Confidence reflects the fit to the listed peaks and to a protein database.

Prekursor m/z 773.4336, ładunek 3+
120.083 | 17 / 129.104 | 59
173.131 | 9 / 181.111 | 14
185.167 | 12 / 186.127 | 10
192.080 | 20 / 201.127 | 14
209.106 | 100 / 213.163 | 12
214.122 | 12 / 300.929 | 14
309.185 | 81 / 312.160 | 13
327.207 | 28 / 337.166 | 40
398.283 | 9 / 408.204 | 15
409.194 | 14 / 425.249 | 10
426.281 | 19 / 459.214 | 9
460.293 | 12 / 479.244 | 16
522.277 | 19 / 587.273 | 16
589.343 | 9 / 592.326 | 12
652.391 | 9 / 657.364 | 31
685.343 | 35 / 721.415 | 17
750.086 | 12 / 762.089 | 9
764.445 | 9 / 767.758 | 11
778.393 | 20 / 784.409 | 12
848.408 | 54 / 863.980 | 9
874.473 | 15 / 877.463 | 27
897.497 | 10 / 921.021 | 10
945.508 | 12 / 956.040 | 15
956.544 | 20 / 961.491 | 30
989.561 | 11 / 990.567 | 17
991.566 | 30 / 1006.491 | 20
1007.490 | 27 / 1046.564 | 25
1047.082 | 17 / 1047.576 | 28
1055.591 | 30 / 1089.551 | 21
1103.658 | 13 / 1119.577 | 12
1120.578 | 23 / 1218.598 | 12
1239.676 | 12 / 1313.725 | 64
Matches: {"AHQAALDAVKPGITAGELDTIAR": "99%"}
Modified residues: none; Share of listed intensity explained: 43%; Bond coverage: 12 of 22; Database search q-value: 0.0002; Species: Carnobacterium maltaromaticum; Observed mass: 2317.279 Da; Order taken from the database: A1-H2, D7-A8, P11-I13, G16-D19, T20-R23
Peak annotations:
460.293	y4
874.473	y8
945.508	y9
1046.564	y10
1313.725	y13
657.364	y13²⁺
721.415	y14²⁺
863.980	y17²⁺
956.040	y19²⁺
991.566	y20²⁺
1055.591	y21²⁺
209.106	b2
337.166	b3
408.204	b4
479.244	b5
592.326	b6
778.393	b8
877.463	b9
1047.082	y21-NH3²⁺
181.111	a2
767.758	prec-NH3³⁺
956.544	y19²⁺ 13C
1047.576	y21-NH3²⁺ 13C
Probable second peptide in the scan: ISEEQLYYLM[Oxidation]SR, charge 2, m/z 774.39; its peaks: b2 201.127, y3 409.194, b4 459.214, y4 522.277, b5 587.273, y5 685.343, y6 848.408, y7 961.491, y8 1089.551, y9 1218.598

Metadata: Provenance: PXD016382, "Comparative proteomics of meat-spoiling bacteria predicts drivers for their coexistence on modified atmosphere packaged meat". Sample conditions: material: bacterial cells; medium: meat simulation medium; time: exponential growth phase. Digestion was done with trypsin. Mass spectrometer Q Exactive HF-X, fragmentation HCD.